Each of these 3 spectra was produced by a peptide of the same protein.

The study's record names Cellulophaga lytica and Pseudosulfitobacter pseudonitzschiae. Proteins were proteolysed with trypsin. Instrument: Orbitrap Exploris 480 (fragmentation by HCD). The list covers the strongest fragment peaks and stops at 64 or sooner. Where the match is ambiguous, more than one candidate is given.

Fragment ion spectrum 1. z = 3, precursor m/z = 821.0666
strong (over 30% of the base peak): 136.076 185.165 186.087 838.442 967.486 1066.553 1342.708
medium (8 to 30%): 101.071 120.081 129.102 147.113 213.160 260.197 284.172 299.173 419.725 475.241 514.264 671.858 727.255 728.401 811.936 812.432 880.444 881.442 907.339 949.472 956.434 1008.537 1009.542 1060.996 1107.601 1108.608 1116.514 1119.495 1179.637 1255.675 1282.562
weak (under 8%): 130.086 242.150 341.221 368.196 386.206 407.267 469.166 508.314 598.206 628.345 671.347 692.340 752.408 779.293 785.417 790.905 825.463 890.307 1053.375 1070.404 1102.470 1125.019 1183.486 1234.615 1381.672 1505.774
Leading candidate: VLQGANDEEYYIVEPNITEHK
Reliability: 99%
Interpreted peaks:
mz,ion
101.07,imm. Q
129.10,y1-H2O
130.09,y1-NH3
136.08,imm. Y
147.11,y1
185.17,a2
213.16,b2
242.15,int. LQ
284.17,y2
341.22,b3
419.73,y7++
475.24,y8-H2O++
514.26,y4
671.86,y11++
692.34,int. PNITEH
838.44,y7
949.47,y8-H2O
956.43,b9
967.49,y8
1061.00,y18++
1066.55,y9
1102.47,b10-NH3
1116.51,y19-NH3++
1119.50,b10
1125.02,y19++
1179.64,y10
1282.56,b11
1342.71,y11
1505.77,y12
Further peaks fit a co-eluting peptide: ANLSFVKENETFLK [z=2] - b2 186.09, y2 260.20, b3 299.17, b4 386.21, y3 407.27, y4 508.31, y7 880.44, y8 1008.54, y9 1107.60

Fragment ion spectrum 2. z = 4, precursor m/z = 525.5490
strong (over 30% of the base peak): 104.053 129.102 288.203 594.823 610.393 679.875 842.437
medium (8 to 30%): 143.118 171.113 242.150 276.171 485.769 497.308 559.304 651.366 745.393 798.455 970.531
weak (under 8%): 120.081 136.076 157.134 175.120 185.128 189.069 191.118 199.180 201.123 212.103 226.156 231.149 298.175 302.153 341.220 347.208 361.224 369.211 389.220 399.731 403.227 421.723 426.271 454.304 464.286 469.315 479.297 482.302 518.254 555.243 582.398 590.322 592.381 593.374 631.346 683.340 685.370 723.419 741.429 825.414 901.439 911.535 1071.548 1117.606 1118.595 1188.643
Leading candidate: KPSIALMGLAFKPNIDDLR
Reliability: 99%
Interpreted peaks:
mz,ion
104.05,imm. M
120.08,imm. F
143.12,int. GL-CO
157.13,int. IA-CO
171.11,int. GL
175.12,y1
185.13,int. IA
189.07,int. MG
201.12,int. SI
212.10,int. PN
226.16,b2
242.15,int. GLA
276.17,int. FK
288.20,y2
298.18,int. PSI
302.15,int. LMG
347.21,int. AFK
369.21,int. PSIA
389.22,int. GLAF
399.73,b8++
403.23,y3
421.72,y7++
426.27,b4
469.32,a5
479.30,b5-H2O
485.77,y8++
497.31,b5
518.25,y4
555.24,int. PNIDD
559.30,y9++
582.40,a6
592.38,b6-H2O
594.82,y10++
610.39,b6
631.35,y5
651.37,y11++
679.88,y12++
723.42,b7-H2O
741.43,b7
798.46,b8
825.41,y7-NH3
842.44,y7
911.54,b9
970.53,y8
1117.61,y9
1188.64,y10

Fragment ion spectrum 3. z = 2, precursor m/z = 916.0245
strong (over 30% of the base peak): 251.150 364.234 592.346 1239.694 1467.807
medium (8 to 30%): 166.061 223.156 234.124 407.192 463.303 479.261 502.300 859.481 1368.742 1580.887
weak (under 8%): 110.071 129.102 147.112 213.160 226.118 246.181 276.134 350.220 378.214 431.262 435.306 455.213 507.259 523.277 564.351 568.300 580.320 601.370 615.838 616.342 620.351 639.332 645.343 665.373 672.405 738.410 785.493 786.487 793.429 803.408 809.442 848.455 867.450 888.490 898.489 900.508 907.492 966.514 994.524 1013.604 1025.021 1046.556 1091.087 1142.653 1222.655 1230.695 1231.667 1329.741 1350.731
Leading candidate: IHIVEPELDIAVANAVK
Reliability: 99%
Interpreted peaks:
mz,ion
110.07,imm. H
129.10,y1-H2O
147.11,y1
213.16,int. IV
223.16,a2
246.18,y2
251.15,b2
350.22,int. HIV
364.23,b3
431.26,y4
435.31,a4
455.21,int. VEPE
463.30,b4
479.26,int. HIVE
502.30,y5
564.35,a5
568.30,int. PELDI
580.32,b10++
592.35,b5
601.37,y6
615.84,b11++
616.34,b11++ isotope
620.35,y12++
639.33,int. PELDIA
665.37,b12++
672.41,y7
785.49,y8
793.43,b15++
859.48,y16++
900.51,y9
907.49,prec-NH3++
1013.60,y10
1046.56,b9
1142.65,y11
1222.66,y12-NH3
1239.69,y12
1329.74,b12
1350.73,y13-H2O
1368.74,y13
1467.81,y14
1580.89,y15

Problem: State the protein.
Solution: Nucleotide sugar dehydrogenase (Celly_1356, F0RHE2, Cellulophaga lytica).

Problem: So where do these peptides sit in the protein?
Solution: IHIVEPELDIAVANAVK (48-64), KPSIALMGLAFKPNIDDLR (310-328), VLQGANDEEYYIVEPNITEHK (339-359).

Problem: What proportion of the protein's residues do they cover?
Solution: 14% coverage, from 57 of 403 residues.